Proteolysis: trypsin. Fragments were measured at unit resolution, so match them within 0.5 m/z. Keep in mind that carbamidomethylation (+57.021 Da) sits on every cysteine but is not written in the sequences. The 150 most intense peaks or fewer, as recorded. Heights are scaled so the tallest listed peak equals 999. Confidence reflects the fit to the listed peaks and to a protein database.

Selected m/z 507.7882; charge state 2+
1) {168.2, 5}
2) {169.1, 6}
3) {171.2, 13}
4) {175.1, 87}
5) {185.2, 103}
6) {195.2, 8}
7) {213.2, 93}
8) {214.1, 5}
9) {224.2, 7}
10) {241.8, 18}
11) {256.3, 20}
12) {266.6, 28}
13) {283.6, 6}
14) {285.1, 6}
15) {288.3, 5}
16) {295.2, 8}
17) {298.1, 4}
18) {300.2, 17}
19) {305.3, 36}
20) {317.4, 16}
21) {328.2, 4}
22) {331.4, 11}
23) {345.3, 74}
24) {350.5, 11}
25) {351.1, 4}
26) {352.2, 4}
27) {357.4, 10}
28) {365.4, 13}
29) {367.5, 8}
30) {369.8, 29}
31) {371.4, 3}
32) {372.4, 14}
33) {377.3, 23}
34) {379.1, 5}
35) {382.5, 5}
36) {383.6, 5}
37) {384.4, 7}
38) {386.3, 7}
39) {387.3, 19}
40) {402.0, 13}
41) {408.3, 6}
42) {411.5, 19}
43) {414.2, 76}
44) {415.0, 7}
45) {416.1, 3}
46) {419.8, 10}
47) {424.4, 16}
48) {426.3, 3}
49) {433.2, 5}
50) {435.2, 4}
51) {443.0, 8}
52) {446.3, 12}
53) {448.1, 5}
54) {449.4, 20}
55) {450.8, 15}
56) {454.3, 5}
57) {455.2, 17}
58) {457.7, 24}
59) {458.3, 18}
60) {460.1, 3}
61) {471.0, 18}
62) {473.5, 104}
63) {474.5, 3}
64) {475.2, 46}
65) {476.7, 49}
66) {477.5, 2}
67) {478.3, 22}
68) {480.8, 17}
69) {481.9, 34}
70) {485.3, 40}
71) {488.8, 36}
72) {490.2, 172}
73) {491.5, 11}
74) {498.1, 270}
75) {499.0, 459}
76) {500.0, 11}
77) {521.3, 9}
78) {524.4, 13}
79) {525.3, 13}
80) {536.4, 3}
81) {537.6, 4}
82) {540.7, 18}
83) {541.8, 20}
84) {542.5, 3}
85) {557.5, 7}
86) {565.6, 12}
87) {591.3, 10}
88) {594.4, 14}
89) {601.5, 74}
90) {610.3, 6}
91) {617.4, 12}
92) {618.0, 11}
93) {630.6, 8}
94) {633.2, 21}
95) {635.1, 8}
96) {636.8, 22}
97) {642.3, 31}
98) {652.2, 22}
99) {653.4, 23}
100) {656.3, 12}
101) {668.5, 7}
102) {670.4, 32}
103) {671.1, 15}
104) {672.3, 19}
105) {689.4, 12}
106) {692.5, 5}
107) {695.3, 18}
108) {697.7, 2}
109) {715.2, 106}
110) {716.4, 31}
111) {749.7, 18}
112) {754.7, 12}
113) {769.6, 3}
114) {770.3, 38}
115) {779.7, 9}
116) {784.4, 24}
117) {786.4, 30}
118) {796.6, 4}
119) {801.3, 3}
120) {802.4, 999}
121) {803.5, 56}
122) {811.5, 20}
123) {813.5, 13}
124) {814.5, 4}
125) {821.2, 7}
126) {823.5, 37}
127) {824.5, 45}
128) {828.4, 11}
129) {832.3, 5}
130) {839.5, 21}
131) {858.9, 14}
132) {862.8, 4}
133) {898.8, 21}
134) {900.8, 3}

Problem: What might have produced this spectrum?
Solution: VISNQQGLR
Probability: 0.99
Alternative assignments: nothing close

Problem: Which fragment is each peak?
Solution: y1 (175.1); a2 (185.2); b2 (213.2); y3 (345.3); b4 (414.2); parent-H2O++ (499.0); y5 (601.5); a6 (642.3); b6-NH3 (653.4); b6 (670.4); y6 (715.2); y6 13C (716.4); y7-H2O (784.4); y7 (802.4); y7 13C (803.5); b8-NH3 (823.5)

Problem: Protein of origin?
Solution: endo-polygalacturonase (M408DRAFT_329229, A0A0C3AW72), residues 244 to 252.